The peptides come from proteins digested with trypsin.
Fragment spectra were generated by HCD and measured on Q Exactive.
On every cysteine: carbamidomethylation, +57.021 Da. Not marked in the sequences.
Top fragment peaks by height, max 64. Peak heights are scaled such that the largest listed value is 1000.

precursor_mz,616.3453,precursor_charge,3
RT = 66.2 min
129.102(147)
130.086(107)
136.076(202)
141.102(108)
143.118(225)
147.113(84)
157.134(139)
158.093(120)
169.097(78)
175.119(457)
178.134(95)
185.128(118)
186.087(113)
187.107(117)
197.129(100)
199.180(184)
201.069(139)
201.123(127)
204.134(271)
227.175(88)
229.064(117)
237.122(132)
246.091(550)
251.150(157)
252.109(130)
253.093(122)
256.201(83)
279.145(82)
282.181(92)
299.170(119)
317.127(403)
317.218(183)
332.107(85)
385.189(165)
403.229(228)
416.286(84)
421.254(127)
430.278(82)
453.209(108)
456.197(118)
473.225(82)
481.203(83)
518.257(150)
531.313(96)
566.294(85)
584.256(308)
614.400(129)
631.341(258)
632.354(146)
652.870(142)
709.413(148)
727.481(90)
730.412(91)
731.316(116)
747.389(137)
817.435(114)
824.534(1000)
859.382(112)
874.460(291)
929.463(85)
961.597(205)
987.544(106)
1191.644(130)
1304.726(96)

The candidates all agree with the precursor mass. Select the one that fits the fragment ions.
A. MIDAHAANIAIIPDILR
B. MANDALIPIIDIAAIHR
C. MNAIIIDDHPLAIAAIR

Answer: C, MNAIIIDDHPLAIAAIR. Per candidate, the matched b and y ions number 1 for A, 2 for B and 12 for C.

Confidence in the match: secure, 99%
Marked peaks: y1-NH3 at 158.09, y1 at 175.12, b2-NH3 at 229.06, b2 at 246.09, internal-PLA at 282.18, internal-NAI at 299.17, b3 at 317.13, y4 at 430.28, internal-IDDH at 481.20, y6 at 614.40, y12++ at 652.87, y13++ at 709.41, y7 at 727.48, y8 at 824.53, y9 at 961.60, y11 at 1191.64, y12 at 1304.73
Further peaks fit a co-eluting peptide: NHGFQFQLGSVIDIDR, charge 3, m/z 615.98; its peaks: b2 at 252.11, y3 at 403.23, b4 at 456.20, y4 at 518.26, b5 at 584.26, y5 at 631.34, y6 at 730.41, y7 at 817.44, b7 at 859.38, y8 at 874.46, y9 at 987.54